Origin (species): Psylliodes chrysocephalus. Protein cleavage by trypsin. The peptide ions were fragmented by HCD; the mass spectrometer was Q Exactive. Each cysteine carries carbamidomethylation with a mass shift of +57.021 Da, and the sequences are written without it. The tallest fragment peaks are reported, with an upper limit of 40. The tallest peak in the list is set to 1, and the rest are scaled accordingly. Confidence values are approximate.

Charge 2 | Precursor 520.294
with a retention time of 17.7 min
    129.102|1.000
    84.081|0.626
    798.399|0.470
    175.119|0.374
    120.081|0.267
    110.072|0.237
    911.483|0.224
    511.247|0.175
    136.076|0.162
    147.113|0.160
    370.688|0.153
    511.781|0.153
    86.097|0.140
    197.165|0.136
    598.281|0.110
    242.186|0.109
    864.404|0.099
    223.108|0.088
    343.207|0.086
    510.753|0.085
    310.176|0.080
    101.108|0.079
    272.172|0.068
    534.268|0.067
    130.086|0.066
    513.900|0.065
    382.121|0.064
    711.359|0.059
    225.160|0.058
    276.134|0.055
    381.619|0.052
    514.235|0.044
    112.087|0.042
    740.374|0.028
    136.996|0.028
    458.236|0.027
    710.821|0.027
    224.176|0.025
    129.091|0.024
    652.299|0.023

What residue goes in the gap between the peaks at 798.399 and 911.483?
It works out to 113.084, which fits leucine or isoleucine (L/I) (residue mass 113.084).

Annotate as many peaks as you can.
147.113 y1 +K; 310.176 y2 +Y; 511.247 y4 +SN; 598.281 y5 +S; 798.399 y7 +SL; 911.483 y8 +L; 242.186 b2 +KL; 129.102 y1-H2O; 130.086 y1-NH3; 224.176 b2-H2O; 225.160 b2-NH3; 101.108 a1; 511.781 precursor-NH3(2+); 84.081 Imm-K-NH3; 86.097 Imm-L/I; 136.076 Imm-Y

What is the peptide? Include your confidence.
KLSLSSNYK
Chance of being right: 99%
Other contenders: -

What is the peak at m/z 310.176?
What appears at m/z 310.176 is y2, namely the last 2 residues (YK), charge 1+.

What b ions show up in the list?
b2.

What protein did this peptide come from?
Apolipophorin (PSYICH_LOCUS3168, A0A9P0CET2), residues 1578 to 1586.

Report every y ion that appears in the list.
y1, y2, y4, y5, y7 and y8.